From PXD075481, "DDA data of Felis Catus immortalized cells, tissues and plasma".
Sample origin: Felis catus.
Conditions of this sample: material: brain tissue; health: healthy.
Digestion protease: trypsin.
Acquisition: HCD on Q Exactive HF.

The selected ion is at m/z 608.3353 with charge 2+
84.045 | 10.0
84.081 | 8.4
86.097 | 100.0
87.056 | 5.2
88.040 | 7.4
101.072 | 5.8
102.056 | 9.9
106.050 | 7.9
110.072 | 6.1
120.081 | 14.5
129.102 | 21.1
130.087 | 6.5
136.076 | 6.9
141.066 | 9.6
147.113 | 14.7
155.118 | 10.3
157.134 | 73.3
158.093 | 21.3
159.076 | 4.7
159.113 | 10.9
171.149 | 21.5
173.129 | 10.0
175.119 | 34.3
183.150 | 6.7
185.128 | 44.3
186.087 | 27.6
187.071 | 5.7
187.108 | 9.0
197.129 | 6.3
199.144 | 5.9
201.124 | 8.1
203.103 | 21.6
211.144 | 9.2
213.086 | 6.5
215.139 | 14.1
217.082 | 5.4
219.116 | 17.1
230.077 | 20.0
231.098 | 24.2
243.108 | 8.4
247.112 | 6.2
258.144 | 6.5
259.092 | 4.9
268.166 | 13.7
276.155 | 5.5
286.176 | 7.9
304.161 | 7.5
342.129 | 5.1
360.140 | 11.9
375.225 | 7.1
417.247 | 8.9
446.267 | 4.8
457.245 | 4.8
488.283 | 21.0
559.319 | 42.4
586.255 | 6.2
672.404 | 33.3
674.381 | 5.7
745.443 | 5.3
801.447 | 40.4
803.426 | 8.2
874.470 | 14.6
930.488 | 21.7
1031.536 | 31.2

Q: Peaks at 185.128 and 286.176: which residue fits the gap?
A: Peak-to-peak difference 101.048; matches threonine (T), residue mass 101.048.

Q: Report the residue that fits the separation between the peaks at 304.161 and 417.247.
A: The gap comes to 113.086. The residue that fits is leucine or isoleucine (L/I), residue mass 113.084.

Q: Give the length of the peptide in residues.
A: Residues: 11.

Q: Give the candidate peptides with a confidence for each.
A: ALTEELAALER (secure)

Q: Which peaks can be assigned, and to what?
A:
ion	m/z
L/I immonium	86.097
a2	157.134
b2	185.128
y5	559.319
y7	801.447
y1	175.119
y6	672.404
y9	1031.536
int TE	231.098
y8	930.488
int TE-CO	203.103
y1-NH3	158.093
y4	488.283
int LT	215.139
b3-H2O	268.166
int TEE	360.140
E-H2O immonium	84.045
E immonium	102.056
y3	417.247
b3	286.176
y2	304.161
int TE-H2O	213.086
int LT-H2O	197.129
int TEE-H2O	342.129
int EE	259.092

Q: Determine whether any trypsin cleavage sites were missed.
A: No.

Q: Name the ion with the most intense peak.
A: You are looking at L/I immonium at m/z 86.097, which corresponds to the immonium ion of leucine or isoleucine.